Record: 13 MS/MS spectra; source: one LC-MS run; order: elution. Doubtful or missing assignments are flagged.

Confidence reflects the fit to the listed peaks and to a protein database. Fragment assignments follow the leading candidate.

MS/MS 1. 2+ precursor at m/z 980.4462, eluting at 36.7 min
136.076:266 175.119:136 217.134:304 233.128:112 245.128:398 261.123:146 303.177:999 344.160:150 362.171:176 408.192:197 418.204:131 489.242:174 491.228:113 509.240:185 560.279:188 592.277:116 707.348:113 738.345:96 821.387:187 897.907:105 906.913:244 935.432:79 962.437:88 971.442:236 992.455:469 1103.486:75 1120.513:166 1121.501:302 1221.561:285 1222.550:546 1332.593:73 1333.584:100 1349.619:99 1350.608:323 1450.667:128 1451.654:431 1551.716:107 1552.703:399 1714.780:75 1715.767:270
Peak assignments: {"immonium Y": 136.076, "y1": 175.119, "a2": 217.134, "int(PY-CO)": 233.128, "b2": 245.128, "int(PY)": 261.123, "y2": 303.177, "int(PYT-H2O)": 344.160, "int(PYT)": 362.171, "b3": 408.192, "y3": 418.204, "y4": 489.242, "b4-H2O": 491.228, "b4": 509.240, "y5": 560.279, "b5-H2O": 592.277, "y6": 707.348, "b6": 738.345, "y7": 821.387, "y16-H2O^2": 897.907, "y16^2": 906.913, "y8": 935.432, "p-H2O^2": 971.442, "y9": 992.455, "y10-H2O": 1103.486, "y10": 1121.501, "y11": 1222.550, "y12-H2O": 1332.593, "y12-NH3": 1333.584, "y12": 1350.608, "y13": 1451.654, "y14": 1552.703, "y15": 1715.767}
Proposed sequence: FPYTTQTQ[+0.9840]GNNFAADQR
Reliability: strong
Lower-ranked matches: none
Modified residues: deamidation on Q8 | Bonds covered: 16 of 16 | From protein: C-phycocyanin alpha subunit (cpcA, Q54715)

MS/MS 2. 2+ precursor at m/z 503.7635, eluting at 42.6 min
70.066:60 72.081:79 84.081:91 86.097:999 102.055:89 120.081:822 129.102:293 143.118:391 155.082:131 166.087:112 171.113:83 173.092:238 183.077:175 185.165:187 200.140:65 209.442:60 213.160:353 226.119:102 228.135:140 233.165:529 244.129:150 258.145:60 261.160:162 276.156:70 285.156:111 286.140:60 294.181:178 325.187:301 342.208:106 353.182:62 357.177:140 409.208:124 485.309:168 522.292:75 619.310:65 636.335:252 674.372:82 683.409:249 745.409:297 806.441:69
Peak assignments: {"immonium K-NH3": 84.081, "immonium L/I": 86.097, "a1": 102.055, "immonium F": 120.081, "int(GI-CO)": 143.118, "y1": 166.087, "int(GI)": 171.113, "a2": 173.092, "b2-H2O": 183.077, "int(IN-CO)": 200.140, "int(IN)": 228.135, "int(N[+0.9840]K)": 244.129, "int(GIN)": 285.156, "y2": 294.181, "b4-H2O": 353.182, "y3": 409.208, "y4": 522.292, "y5-NH3": 619.310, "y5": 636.335, "y7": 806.441}
Proposed sequence: EAGINLN[+0.9840]KF
Reliability: very strong
Lower-ranked matches: none
Modified residues: deamidation on N7 | Bonds covered: 6 of 8 | From protein: Large ribosomal subunit protein bL28 (rpmB, P72851)

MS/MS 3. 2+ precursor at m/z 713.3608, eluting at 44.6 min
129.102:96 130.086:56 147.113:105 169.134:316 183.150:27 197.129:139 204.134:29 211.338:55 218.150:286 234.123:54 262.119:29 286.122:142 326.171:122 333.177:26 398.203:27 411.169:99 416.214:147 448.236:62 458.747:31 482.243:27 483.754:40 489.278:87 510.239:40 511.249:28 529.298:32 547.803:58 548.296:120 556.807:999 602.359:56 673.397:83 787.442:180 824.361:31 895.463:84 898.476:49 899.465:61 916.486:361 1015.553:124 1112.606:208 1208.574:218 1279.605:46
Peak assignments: {"y1-H2O": 129.102, "y1-NH3": 130.086, "y1": 147.113, "int(PV-CO)": 169.134, "int(PV)": 197.129, "y2": 218.150, "a3": 286.122, "int(PVE)": 326.171, "y3": 333.177, "b4": 411.169, "y8^2": 458.747, "a5": 482.243, "y4": 489.278, "b5": 510.239, "int(PVENA)": 511.249, "y10-H2O^2": 547.803, "y10-NH3^2": 548.296, "y10^2": 556.807, "y5": 602.359, "y6": 673.397, "y7": 787.442, "b8": 824.361, "y8-H2O": 898.476, "y8-NH3": 899.465, "y8": 916.486, "y9": 1015.553, "y10": 1112.606, "b11": 1208.574, "b12": 1279.605}
Proposed sequence: C[+39.9949]GIPVENAIRDAK
Reliability: moderate
Lower-ranked matches: none

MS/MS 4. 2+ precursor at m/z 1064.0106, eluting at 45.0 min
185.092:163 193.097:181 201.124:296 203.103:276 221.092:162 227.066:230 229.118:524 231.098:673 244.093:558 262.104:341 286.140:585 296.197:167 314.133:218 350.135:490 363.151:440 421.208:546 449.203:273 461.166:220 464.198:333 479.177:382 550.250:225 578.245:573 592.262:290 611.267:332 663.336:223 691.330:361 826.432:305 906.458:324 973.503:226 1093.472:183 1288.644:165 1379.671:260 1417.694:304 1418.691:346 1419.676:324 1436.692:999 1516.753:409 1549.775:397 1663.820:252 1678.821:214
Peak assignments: {"int(TT-H2O)": 185.092, "int(GY-CO)": 193.097, "a2": 201.124, "int(TT)": 203.103, "int(GY)": 221.092, "b2": 229.118, "int(TE)": 231.098, "y2-H2O": 244.093, "y2": 262.104, "b3": 286.140, "int(PVV)": 296.197, "int(EGY)": 350.135, "y3": 363.151, "a4": 421.208, "b4": 449.203, "y4": 464.198, "int(EGYE)": 479.177, "a5": 550.250, "b5": 578.245, "y5": 611.267, "a6": 663.336, "b6": 691.330, "y8": 906.458, "b10": 1093.472, "y12": 1379.671, "b13": 1417.694, "y13-H2O": 1418.691, "y13-NH3": 1419.676, "y13": 1436.692, "b14": 1516.753, "y14": 1549.775, "b15": 1663.820, "y15": 1678.821}
Proposed sequence: VEGYEIGSEEKPVVFTTEN
Reliability: very strong
Lower-ranked matches: none
Modified residues: none | Bonds covered: 13 of 18 | From protein: Phycobilisome rod-core linker polypeptide CpcG (cpcG, P73093)

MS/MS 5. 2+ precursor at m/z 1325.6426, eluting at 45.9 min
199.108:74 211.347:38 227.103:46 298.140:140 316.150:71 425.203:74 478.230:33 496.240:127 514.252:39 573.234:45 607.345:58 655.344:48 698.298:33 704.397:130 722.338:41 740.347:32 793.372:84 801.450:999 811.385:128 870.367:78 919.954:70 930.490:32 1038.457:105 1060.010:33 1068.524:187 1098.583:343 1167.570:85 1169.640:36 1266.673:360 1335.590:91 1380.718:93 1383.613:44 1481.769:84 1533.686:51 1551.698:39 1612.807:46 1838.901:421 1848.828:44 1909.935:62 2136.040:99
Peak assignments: {"int(PT)": 199.108, "int(PE)": 227.103, "b3-H2O": 298.140, "b3": 316.150, "int(PTPE)": 425.203, "b5-H2O": 496.240, "b5": 514.252, "int(PEMTN)": 573.234, "y5": 607.345, "int(PPPTYV)": 655.344, "y6": 704.397, "b7-H2O": 722.338, "b7": 740.347, "b8-H2O": 793.372, "y7": 801.450, "b8": 811.385, "y17^2": 919.954, "y8": 930.490, "y20-NH3^2": 1060.010, "y20^2": 1068.524, "y10": 1098.583, "y22^2": 1167.570, "y12": 1266.673, "y13": 1380.718, "b13": 1383.613, "y14": 1481.769, "b15-H2O": 1533.686, "b15": 1551.698, "y15": 1612.807, "y17": 1838.901, "b18": 1848.828, "y18": 1909.935, "y20": 2136.040}
Proposed sequence: SDLPTPEAPEMTNPAPAEPPPTYVK via the M+1 peak
Reliability: very strong
Lower-ranked matches: none
Modified residues: none | Bonds covered: 13 of 24 | From protein: Ssr0109 protein (ssr0109, P72574)

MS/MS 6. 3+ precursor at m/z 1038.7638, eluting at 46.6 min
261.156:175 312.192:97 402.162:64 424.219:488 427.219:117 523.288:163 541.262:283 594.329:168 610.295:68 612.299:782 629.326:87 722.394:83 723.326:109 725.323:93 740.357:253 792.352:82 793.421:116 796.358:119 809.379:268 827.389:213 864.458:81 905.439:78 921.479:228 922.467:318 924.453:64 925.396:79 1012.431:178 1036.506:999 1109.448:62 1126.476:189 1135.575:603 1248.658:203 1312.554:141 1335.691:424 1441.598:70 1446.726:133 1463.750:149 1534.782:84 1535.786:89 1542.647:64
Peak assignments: {"y5": 610.295, "y6": 725.323, "y7": 796.358, "y8": 925.396, "y9": 1012.431, "y10-NH3": 1109.448, "y10": 1126.476, "y11": 1312.554, "y12": 1441.598, "y13": 1542.647}
Proposed sequence: VGEAGADYM[+15.9949]AATADTMTEWNSEADNSAYR via the M+1 peak
Reliability: weak
Lower-ranked matches: VGEAGADYMAATADTM[+15.9949]TEWNSEADNSAYR via the M+1 peak (weak)
The peaks do not settle the modification site.
From protein: Ssl2245 protein (ssl2245, P73489)

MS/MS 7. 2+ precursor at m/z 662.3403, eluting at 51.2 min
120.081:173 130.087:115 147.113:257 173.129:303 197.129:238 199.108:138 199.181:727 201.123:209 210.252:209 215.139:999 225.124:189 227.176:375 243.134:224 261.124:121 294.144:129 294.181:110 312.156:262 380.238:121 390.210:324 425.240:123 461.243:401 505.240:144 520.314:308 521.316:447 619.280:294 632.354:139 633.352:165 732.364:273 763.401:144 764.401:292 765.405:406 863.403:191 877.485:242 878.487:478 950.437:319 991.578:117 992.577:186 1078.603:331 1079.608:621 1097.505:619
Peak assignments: {"immonium F": 120.081, "a2": 199.181, "b2": 227.176, "y3": 390.210, "y4": 505.240, "y5": 619.280, "y6": 732.364, "y7": 863.403, "y8": 950.437, "y9": 1097.505}
Proposed sequence: LIFSMLNN[+0.9840]SQR
Reliability: strong
Lower-ranked matches: none
Modified residues: deamidation on N8 | Bonds covered: 7 of 10 | From protein: Twitching motility protein (pilT, P74463)

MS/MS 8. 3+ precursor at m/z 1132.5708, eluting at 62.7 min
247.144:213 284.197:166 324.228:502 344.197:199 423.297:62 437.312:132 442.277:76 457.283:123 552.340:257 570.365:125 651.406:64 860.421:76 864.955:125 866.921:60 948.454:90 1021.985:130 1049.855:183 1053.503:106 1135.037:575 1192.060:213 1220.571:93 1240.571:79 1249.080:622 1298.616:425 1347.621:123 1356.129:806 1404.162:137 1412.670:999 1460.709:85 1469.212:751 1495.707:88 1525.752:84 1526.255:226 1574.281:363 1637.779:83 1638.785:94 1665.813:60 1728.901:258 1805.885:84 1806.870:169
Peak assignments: {"b2": 247.144, "int(PII)": 324.228, "b3": 344.197, "int(PIIL)": 437.312, "b4": 457.283, "int(PIILD)": 552.340, "b5": 570.365, "int(PIILDV)": 651.406, "y7": 860.421, "y14^2": 866.921, "y15^2": 948.454, "y16^2": 1021.985, "y26^3": 1049.855, "y18^2": 1135.037, "y19^2": 1192.060, "y10": 1220.571, "y20-NH3^2": 1240.571, "y20^2": 1249.080, "y21^2": 1298.616, "y22-NH3^2": 1347.621, "y22^2": 1356.129, "y23-NH3^2": 1404.162, "y23^2": 1412.670, "y24-NH3^2": 1460.709, "y24^2": 1469.212, "y25^2": 1525.752, "y25^2+i": 1526.255, "y26^2": 1574.281}
Proposed sequence: VFPIILDVNNPEFYNRLETC[+57.0215]VSNNEQLR via the M+2 peak
Reliability: very strong
Lower-ranked matches: none
Modified residues: carbamidomethylation on C20 | Bonds covered: 14 of 27 | From protein: Magnesium-protoporphyrin IX monomethyl ester [oxidative] cyclase 1 (acsF1, P72584)

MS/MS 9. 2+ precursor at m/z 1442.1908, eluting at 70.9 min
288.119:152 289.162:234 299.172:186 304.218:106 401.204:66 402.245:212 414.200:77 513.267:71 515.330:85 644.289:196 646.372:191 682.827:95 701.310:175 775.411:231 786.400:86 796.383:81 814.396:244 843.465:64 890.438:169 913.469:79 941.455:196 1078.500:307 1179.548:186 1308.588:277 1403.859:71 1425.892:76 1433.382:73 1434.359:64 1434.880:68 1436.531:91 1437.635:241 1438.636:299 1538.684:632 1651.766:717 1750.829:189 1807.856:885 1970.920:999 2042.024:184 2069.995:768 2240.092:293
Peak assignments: {"b3": 288.119, "y2": 289.162, "int(QGI)": 299.172, "b4": 401.204, "y3": 402.245, "int(LN[+0.9840]QG)": 414.200, "y4": 515.330, "b6": 644.289, "y5": 646.372, "b7": 701.310, "y6": 775.411, "a8": 786.400, "b8-H2O": 796.383, "b8": 814.396, "y7": 890.438, "b9": 913.469, "y9": 1078.500, "y10": 1179.548, "y11": 1308.588, "y12": 1437.635, "y12+i": 1438.636, "y13": 1538.684, "y14": 1651.766, "y15": 1750.829, "y16": 1807.856, "y17": 1970.920, "y18": 2069.995, "y20": 2240.092}
Proposed sequence: ATDLN[+0.9840]QGIVYGVLTEETGMDEMLINR
Reliability: moderate
Lower-ranked matches: ATDLNQ[+0.9840]GIVYGVLTEETGMDEMLINR (very weak)
The peaks do not settle the modification site.
From protein: Sulfolipid biosynthesis protein SqdB (sqdB, P73128)

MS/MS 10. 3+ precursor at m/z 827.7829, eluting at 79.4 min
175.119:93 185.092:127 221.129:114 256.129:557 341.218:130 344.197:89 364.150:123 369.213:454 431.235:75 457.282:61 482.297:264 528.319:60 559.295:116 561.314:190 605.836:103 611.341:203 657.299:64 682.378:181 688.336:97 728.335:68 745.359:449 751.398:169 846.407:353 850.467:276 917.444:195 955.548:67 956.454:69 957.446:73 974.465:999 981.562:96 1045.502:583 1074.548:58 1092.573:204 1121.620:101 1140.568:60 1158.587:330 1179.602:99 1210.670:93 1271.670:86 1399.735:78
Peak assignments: {"y1": 175.119, "b2": 185.092, "b3": 256.129, "a4": 341.218, "b4": 369.213, "y3": 431.235, "b5": 482.297, "y4": 559.295, "b6": 611.341, "b7": 682.378, "y5": 688.336, "y6-NH3": 728.335, "y6": 745.359, "b8-H2O": 751.398, "y7": 846.407, "b9-H2O": 850.467, "y8": 917.444, "y9-H2O": 956.454, "y9-NH3": 957.446, "y9": 974.465, "b10": 981.562, "y10": 1045.502, "b12-H2O": 1121.620, "y11-H2O": 1140.568, "y11": 1158.587, "b13": 1210.670, "y12": 1271.670, "y14": 1399.735}
Proposed sequence: [+26.0157]-TGALLEASVLTGAILAGATGEQQQR
Reliability: strong
Lower-ranked matches: none
Modified residues: an acetaldehyde adduct on the N-terminus | Bonds covered: 19 of 24 | From protein: dimethylallyltranstransferase (crtE, P72683)

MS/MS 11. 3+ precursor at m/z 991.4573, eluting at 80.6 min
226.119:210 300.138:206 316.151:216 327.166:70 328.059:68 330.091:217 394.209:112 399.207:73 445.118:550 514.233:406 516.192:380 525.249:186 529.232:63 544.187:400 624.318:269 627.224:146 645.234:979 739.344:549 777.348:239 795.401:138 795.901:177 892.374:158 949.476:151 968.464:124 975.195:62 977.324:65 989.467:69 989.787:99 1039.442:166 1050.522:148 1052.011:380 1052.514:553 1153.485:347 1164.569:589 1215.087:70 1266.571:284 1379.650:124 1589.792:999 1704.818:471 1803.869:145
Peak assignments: {"int(PGA)": 226.119, "int(PAM)": 300.138, "int(DVT)": 316.151, "int(TPGA)": 327.166, "b2": 330.091, "int(PGAPA)": 394.209, "int(PAMV)": 399.207, "b3": 445.118, "int(PAMVD)": 514.233, "a4": 516.192, "int(PGAPAM)": 525.249, "y4": 529.232, "b4": 544.187, "b5-H2O": 627.224, "b5": 645.234, "y6": 777.348, "y13^2": 795.401, "y13^2+i": 795.901, "y7": 892.374, "y8": 1039.442, "y18^2": 1052.011, "y18^2+i": 1052.514, "y9": 1153.485, "y21^2": 1164.569, "y22^2": 1215.087, "y10": 1266.571, "y11": 1379.650, "y13": 1589.792, "y14": 1704.818}
Proposed sequence: C[+39.9949]WDVTPGAPAMVDPLLLNFDFTGHC[+57.0215]R
Reliability: moderate
Lower-ranked matches: none

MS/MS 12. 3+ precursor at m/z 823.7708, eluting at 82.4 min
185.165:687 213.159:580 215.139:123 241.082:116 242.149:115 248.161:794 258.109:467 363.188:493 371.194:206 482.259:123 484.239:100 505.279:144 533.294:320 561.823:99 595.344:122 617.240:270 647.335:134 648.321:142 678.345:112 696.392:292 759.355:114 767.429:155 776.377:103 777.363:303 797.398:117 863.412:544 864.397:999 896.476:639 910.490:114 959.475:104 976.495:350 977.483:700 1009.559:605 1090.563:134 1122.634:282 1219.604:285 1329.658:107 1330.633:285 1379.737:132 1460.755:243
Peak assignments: {"a2": 185.165, "b2": 213.159, "int(IQ)": 242.149, "y2": 248.161, "int(QE)": 258.109, "y3": 363.188, "int(IQE)": 371.194, "int(PALAE)": 482.259, "y5": 533.294, "int(PALAEI)": 595.344, "y6": 648.321, "b7": 696.392, "y7-H2O": 759.355, "b8": 767.429, "y7": 777.363, "y8": 864.397, "b9": 896.476, "y9-H2O": 959.475, "y9": 977.483, "b10": 1009.559, "y10": 1090.563, "b11": 1122.634, "y11": 1219.604, "y12-H2O": 1329.658, "y12-NH3": 1330.633, "b13": 1379.737, "y13": 1460.755}
Proposed sequence: IVDSPALAEIIQELLSEN[+0.9840]GIN[+0.9840]TK
Reliability: very strong
Lower-ranked matches: none
Modified residues: deamidation on N18 and deamidation on N21 | Bonds covered: 15 of 22 | From protein: Membrane protein (pilM, P74186)

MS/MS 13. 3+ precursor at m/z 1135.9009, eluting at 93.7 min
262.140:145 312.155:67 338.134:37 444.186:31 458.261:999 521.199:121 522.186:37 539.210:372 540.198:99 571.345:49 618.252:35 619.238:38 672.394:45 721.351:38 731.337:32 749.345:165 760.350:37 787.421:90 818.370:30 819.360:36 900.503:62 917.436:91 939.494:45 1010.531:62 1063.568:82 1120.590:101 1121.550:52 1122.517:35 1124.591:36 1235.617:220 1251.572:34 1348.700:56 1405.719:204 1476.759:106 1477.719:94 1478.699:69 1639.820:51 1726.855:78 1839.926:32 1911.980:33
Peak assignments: {"y2": 262.140, "int(PVD)": 312.155, "b3-NH3": 338.134, "int(WEQ)": 444.186, "y4": 458.261, "b5-H2O": 539.210, "b5-NH3": 540.198, "y5": 571.345, "y6": 672.394, "b7-H2O": 749.345, "y7": 787.421, "y8": 900.503, "y9": 1063.568, "y10": 1120.590, "b10-NH3": 1122.517, "y11": 1235.617, "y12": 1348.700, "y13": 1405.719, "y14": 1476.759, "y15": 1639.820, "y16": 1726.855, "y17": 1839.926}
Proposed sequence: QPEN[+0.9840]SPLSVWEQVAISYAGLN[+0.9840]GYIDTIPVDK
Reliability: weak
Lower-ranked matches: QPENSPLSVWEQVAISYAGLN[+0.9840]GYIDTIPVDK via the M+1 peak (very weak); Q[+0.9840]PENSPLSVWEQVAISYAGLN[+0.9840]GYIDTIPVDK (very weak)
From protein: ATP synthase subunit alpha (atpA, P27179)

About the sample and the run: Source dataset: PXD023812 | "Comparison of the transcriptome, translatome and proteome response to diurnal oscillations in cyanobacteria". Organism(s): Synechocystis sp. PCC 6803 substr. GT-I. Experimental condition: strain: PCC 6803 substrain GT-I; material: cells; medium: BG-11; setting: turbidostat photobioreactor, artificial day-night light regime, 7% CO2. Protease for the digest: trypsin. Fragment spectra were generated by HCD and measured on Q Exactive HF.